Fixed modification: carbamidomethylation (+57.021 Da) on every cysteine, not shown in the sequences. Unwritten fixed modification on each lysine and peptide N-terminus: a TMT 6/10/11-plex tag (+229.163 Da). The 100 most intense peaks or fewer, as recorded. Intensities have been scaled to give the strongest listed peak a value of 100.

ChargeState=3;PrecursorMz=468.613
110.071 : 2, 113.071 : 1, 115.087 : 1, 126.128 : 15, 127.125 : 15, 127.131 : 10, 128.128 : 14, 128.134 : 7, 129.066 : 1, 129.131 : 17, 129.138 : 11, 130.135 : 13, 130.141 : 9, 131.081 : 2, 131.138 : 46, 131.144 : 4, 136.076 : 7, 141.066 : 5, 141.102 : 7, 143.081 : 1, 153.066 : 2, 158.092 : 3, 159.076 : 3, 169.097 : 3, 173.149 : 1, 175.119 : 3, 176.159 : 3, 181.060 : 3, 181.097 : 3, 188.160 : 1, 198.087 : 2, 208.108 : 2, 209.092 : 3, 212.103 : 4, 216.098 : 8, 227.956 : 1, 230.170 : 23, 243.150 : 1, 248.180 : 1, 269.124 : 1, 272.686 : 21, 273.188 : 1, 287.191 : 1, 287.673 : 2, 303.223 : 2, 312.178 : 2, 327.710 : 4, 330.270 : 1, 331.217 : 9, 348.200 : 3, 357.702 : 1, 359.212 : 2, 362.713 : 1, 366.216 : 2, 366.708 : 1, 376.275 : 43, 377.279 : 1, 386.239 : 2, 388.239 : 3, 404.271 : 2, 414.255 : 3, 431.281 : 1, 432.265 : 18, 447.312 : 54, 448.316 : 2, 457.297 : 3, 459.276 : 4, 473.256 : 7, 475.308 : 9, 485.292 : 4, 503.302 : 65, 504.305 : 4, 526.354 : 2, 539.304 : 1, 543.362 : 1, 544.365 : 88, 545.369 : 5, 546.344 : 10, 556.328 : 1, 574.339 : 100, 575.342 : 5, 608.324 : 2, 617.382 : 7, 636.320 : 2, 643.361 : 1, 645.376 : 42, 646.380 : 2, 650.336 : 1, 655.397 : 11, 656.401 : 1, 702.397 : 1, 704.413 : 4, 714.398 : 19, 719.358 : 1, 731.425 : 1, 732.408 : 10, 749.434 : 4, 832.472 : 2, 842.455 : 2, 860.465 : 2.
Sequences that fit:
1. TTAAASQPAK	99%
Molecular formula: C55[13C]8H108N14[15N]2O19; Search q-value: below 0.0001; Protein match: Ciz1 zinc finger protein, isoform A (Ciz1, Q9VT61); Location: 860-869
Peak annotations: 376.275 = y1; 447.312 = y2; 544.365 = y3; 272.686 = y3²⁺; 331.217 = b1; 432.265 = b2; 503.302 = b3; 574.339 = b4; 645.376 = b5; 732.408 = b6; 860.465 = b7; 526.354 = y3-H2O; 655.397 = y4-NH3; 414.255 = b2-H2O; 485.292 = b3-H2O; 556.328 = b4-H2O; 714.398 = b6-H2O; 842.455 = b7-H2O; 303.223 = a1; 404.271 = a2; 475.308 = a3; 546.344 = a4; 617.382 = a5; 704.413 = a6; 832.472 = a7; 115.087 = internal AA-CO; 131.081 = internal AS-CO; 141.066 = internal AS-H2O; 141.102 = internal PA-CO; 143.081 = internal AA; 159.076 = internal AS; 169.097 = internal PA; 198.087 = internal SQ-H2O; 216.098 = internal SQ; 230.170 = whole tag; 126.128 = reporter; 127.125 = reporter; 127.131 = reporter; 128.128 = reporter; 128.134 = reporter; 129.131 = reporter; 129.138 = reporter; 130.135 = reporter; 130.141 = reporter; 131.138 = reporter; 131.144 = reporter; 273.188 = y3²⁺ M+1; 377.279 = y1 M+1; 448.316 = y2 M+1; 504.305 = b3 M+1; 545.369 = y3 M+1; 575.342 = b4 M+1; 646.380 = b5 M+1; 656.401 = y4-NH3 M+1

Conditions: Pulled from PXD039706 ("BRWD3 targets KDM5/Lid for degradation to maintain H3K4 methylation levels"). Sample organism: Drosophila melanogaster. Experimental condition: material: embryos; time: 18-24 h after egg laying; extract: anti-HA immunoprecipitation; mixed conditions: BRWD3-HA IP and Oregon-R control IP, 3 replicates each. Cleavage enzyme: trypsin. The fragmentation method was HCD, and the measurements were made on Orbitrap Fusion.